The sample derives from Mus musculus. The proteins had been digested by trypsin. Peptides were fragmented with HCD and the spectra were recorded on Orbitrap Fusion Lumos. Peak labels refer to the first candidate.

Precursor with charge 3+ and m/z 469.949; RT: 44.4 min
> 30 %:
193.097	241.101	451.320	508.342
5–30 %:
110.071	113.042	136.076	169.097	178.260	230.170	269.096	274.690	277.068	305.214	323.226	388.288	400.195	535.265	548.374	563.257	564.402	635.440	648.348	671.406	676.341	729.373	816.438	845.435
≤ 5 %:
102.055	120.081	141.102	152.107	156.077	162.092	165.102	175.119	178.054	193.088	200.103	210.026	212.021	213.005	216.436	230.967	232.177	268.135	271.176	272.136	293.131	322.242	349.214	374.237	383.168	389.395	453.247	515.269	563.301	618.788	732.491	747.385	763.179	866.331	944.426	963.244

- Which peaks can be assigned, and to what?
  451.320,y1 +K[TMTpro]
564.402,y2 +L
635.440,y3 +A
732.491,y4 +P
272.136,b2 +DR
400.195,b3 +Q
563.257,b4 +Y
676.341,b5 +L
383.168,b3-NH3
535.265,a4
648.348,a5
136.076,imm(Y)
305.214,whole tag

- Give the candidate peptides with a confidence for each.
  {"DRQYLPALK[TMTpro]": "confident, 99%"}

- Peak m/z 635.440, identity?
  The ion y3 accounts for m/z 635.440: the last 3 residues (ALK), charge 1+.